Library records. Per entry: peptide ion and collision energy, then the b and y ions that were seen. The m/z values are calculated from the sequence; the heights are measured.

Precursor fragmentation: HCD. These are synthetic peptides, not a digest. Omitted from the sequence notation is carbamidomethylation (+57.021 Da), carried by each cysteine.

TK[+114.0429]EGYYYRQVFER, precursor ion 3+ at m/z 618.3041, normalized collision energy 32
* 175.12 / 5 [y1]
* 344.19 / 2 [b2]
* 451.23 / 1 [y3]
* 473.24 / 3 [b3]
* 499.26 / 2 [y7++]
* 550.30 / 1 [y4]
* 580.80 / 5 [y8++]
* 662.33 / 4 [y9++]
* 678.36 / 3 [y5]
* 690.84 / 42 [y10++]
* 755.36 / 100 [y11++]
* 876.43 / 11 [y12++]

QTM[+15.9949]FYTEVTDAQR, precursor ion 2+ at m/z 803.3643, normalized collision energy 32
* 175.12 / 15 [y1]
* 230.11 / 9 [b2]
* 303.18 / 7 [y2]
* 374.21 / 45 [y3]
* 377.15 / 11 [b3]
* 489.24 / 12 [y4]
* 524.22 / 2 [b4]
* 590.29 / 31 [y5]
* 689.36 / 33 [y6]
* 818.40 / 40 [y7]
* 919.45 / 100 [y8]
* 1082.51 / 65 [y9]
* 1229.58 / 41 [y10]
* 1376.62 / 5 [y11]

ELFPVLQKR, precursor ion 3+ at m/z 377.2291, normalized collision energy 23
* 243.13 / 1 [b2]
* 272.68 / 1 [y4++]
* 322.22 / 5 [y5++]
* 370.74 / 100 [y6++]
* 431.27 / 2 [y3]
* 444.28 / 39 [y7++]
* 544.36 / 8 [y4]
* 643.42 / 3 [y5]

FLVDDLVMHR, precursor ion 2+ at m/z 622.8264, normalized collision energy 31
* 175.12 / 25 [y1]
* 261.16 / 94 [b2]
* 312.18 / 14 [y2]
* 328.19 / 14 [y5++]
* 360.23 / 6 [b3]
* 385.70 / 3 [y6++]
* 443.22 / 43 [y3]
* 475.26 / 4 [b4]
* 492.75 / 30 [y8++]
* 542.29 / 30 [y4]
* 549.29 / 14 [y9++]
* 590.28 / 6 [b5]
* 655.37 / 26 [y5]
* 703.37 / 3 [b6]
* 770.40 / 31 [y6]
* 885.42 / 81 [y7]
* 984.49 / 100 [y8]
* 1097.58 / 6 [y9]

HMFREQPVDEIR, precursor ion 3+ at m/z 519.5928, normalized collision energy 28
* 175.12 / 7 [y1]
* 269.11 / 17 [b2]
* 288.20 / 36 [y2]
* 351.16 / 3 [b5++]
* 364.70 / 6 [y6++]
* 415.19 / 17 [b6++]
* 417.25 / 11 [y3]
* 463.72 / 3 [b7++]
* 513.25 / 8 [b8++]
* 532.27 / 10 [y4]
* 570.77 / 23 [b9++]
* 631.34 / 3 [y5]
* 635.29 / 32 [b10++]
* 644.84 / 70 [y10++]
* 701.32 / 4 [b5]
* 710.36 / 100 [y11++]
* 728.39 / 15 [y6]
* 829.38 / 7 [b6]

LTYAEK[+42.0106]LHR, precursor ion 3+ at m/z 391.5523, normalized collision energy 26
* 175.12 / 25 [y1]
* 215.14 / 22 [b2]
* 298.19 / 8 [y4++]
* 312.18 / 34 [y2]
* 362.71 / 18 [y5++]
* 398.23 / 70 [y6++]
* 425.26 / 30 [y3]
* 479.76 / 100 [y7++]
* 530.28 / 50 [y8++]
* 595.37 / 37 [y4]
* 724.41 / 62 [y5]
* 795.45 / 90 [y6]
* 958.51 / 2 [y7]

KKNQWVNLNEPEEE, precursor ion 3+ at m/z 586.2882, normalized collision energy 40
* 129.10 / 27 [b2++]
* 148.06 / 100 [y1]
* 186.12 / 2 [b3++]
* 257.20 / 6 [b2]
* 277.10 / 8 [y2]
* 371.24 / 2 [b3]
* 449.75 / 7 [b7++]
* 499.30 / 7 [b4]
* 503.20 / 6 [y4]
* 506.29 / 7 [b8++]
* 563.31 / 7 [b9++]
* 627.83 / 10 [b10++]
* 685.38 / 6 [b5]
* 784.45 / 11 [b6]
* 898.49 / 10 [b7]
* 1011.57 / 6 [b8]
* 1125.62 / 3 [b9]
* 1254.66 / 3 [b10]

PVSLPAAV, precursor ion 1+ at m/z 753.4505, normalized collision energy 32
* 118.09 / 3 [y1]
* 189.12 / 8 [y2]
* 197.13 / 28 [b2]
* 260.16 / 5 [y3]
* 284.16 / 77 [b3]
* 357.21 / 100 [y4]
* 397.24 / 22 [b4]
* 470.30 / 8 [y5]
* 636.37 / 12 [b7]

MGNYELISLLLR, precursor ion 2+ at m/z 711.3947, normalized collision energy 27
* 175.12 / 16 [y1]
* 189.07 / 8 [b2]
* 288.20 / 13 [y2]
* 303.11 / 48 [b3]
* 401.29 / 16 [y3]
* 466.18 / 16 [b4]
* 514.37 / 16 [y4]
* 595.22 / 13 [b5]
* 601.40 / 89 [y5]
* 708.30 / 9 [b6]
* 714.49 / 95 [y6]
* 821.39 / 5 [b7]
* 827.57 / 100 [y7]
* 908.42 / 2 [b8]
* 956.61 / 98 [y8]
* 1021.50 / 2 [b9]
* 1119.68 / 40 [y9]
* 1233.72 / 10 [y10]
* 1290.74 / 25 [y11]

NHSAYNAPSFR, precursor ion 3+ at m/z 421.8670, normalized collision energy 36
* 175.12 / 77 [y1]
* 252.11 / 67 [b2]
* 253.64 / 23 [y4++]
* 322.19 / 13 [y2]
* 339.14 / 21 [b3]
* 409.22 / 79 [y3]
* 410.18 / 34 [b4]
* 506.27 / 100 [y4]
* 545.24 / 11 [b10++]
* 573.24 / 25 [b5]
* 687.28 / 13 [b6]

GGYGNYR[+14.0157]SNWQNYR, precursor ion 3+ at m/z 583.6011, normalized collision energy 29
* 115.05 / 2 [b2]
* 175.12 / 3 [y1]
* 278.11 / 2 [b3]
* 435.20 / 1 [b8++]
* 452.23 / 6 [y3]
* 569.28 / 7 [y8++]
* 580.28 / 9 [y4]
* 650.81 / 12 [y9++]
* 707.83 / 19 [y10++]
* 736.34 / 100 [y11++]
* 766.36 / 4 [y5]
* 817.88 / 15 [y12++]
* 967.44 / 2 [y7]
* 983.43 / 1 [b9]

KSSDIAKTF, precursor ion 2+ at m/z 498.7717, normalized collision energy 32
* 166.09 / 64 [y1]
* 216.13 / 12 [b2]
* 267.13 / 100 [y2]
* 395.23 / 31 [y3]
* 416.23 / 38 [b8++]
* 418.19 / 31 [b4]
* 466.27 / 24 [y4]
* 531.28 / 31 [b5]
* 579.35 / 12 [y5]
* 602.31 / 71 [b6]
* 694.38 / 5 [y6]
* 730.41 / 79 [b7]
* 781.41 / 24 [y7]
* 831.46 / 10 [b8]
* 868.44 / 48 [y8]

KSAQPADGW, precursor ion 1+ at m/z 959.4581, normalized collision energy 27
* 415.23 / 22 [b4]
* 448.18 / 4 [y4]
* 545.24 / 100 [y5]
* 583.32 / 11 [b6]
* 673.29 / 7 [y6]
* 698.35 / 60 [b7]
* 755.37 / 10 [b8]